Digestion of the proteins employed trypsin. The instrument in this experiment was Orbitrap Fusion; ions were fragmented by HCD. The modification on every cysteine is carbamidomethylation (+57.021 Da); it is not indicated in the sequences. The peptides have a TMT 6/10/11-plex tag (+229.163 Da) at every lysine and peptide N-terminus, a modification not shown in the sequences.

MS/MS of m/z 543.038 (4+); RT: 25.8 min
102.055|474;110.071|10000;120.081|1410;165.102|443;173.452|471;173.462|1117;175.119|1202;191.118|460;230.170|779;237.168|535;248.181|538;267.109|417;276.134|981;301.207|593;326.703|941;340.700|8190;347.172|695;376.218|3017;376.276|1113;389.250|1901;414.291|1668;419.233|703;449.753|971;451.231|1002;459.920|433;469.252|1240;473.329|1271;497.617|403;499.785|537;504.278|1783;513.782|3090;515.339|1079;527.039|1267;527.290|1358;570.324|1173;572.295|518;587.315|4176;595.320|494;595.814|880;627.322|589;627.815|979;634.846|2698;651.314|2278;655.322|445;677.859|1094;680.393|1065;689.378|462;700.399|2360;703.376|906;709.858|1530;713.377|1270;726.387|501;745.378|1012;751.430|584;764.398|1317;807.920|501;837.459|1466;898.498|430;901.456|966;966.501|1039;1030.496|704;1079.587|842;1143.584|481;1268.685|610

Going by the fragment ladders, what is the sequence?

The precursor appears at m/z 543.038 with charge 4+; its neutral mass is 2168.123 Da.

Stepping through the y ions from the C-terminus, beginning from water plus a proton (19.018):
y1 175.119: +156.101 = R
y3 389.250: +214.131 = a gap that could be L/I + T
y4 504.278: +115.028 = D
y5 651.314: +147.036 = M(+15.99)
y6 764.398: +113.084 = L/I
y7 901.456: +137.058 = H
y8 1030.496: +129.040 = E
y9 1143.584: +113.088 = L/I
End of the y ladder to MH+: 1025.55 = residues not identified by this step

The b ions, taken from the N-terminus, build up from a proton (1.007):
b1 301.207: +300.200 = A with the terminal +229.16
b2 414.291: +113.084 = L/I
b4 680.393: +266.102 = a gap that could be E + H
b5 751.430: +71.037 = A
b6 898.498: +147.068 = F
b ion 1268.685: +370.187 = residues not identified by this step

Between the cleavages of b 898.498 and y 1143.584, by the precursor mass: 128.06 = Q

Together the steps give AL[gap 266.102]AFQLEHLM[+15.9949]D[gap 214.131]R, with each open stretch written as its mass. I and L are not distinguished.

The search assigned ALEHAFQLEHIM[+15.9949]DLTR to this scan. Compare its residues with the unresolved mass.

266.102 Da is EH, whose residues add up to 266.102.
214.131 Da is LT, whose residues add up to 214.132.
Calculated mass 2168.125 Da; observed 2168.123 Da.

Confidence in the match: 0.99
Interpreted peaks:
  102.055 imm. E
  110.071 imm. H
  120.081 imm. F
  175.119 y1
  230.170 tag ion
  267.109 internal EH
  276.134 internal FQ
  301.207 b1
  340.700 b4²⁺
  347.172 internal AFQ
  376.218 b5²⁺
  389.250 y3
  414.291 b2
  419.233 y7-CH4SO²⁺
  449.753 b6²⁺
  451.231 y7²⁺
  469.252 b10³⁺
  504.278 y4
  513.782 b7²⁺
  515.339 a3
  527.039 parent-CH4SO⁴⁺
  527.290 parent-CH4SO⁴⁺ 13C
  570.324 b8²⁺
  572.295 y9²⁺
  587.315 y5-CH4SO
  627.322 y10-H2O²⁺
  627.815 y10-NH3²⁺
  634.846 b9²⁺
  651.314 y5
  677.859 y11-CH4SO²⁺
  680.393 b4
  700.399 y6-CH4SO
  703.376 b10²⁺
  709.858 y11²⁺
  713.377 y12-CH4SO²⁺
  745.378 y12²⁺
  751.430 b5
  764.398 y6
  837.459 y7-CH4SO
  898.498 b6
  901.456 y7
  966.501 y8-CH4SO
  1030.496 y8
  1079.587 y9-CH4SO
  1143.584 y9
  1268.685 b9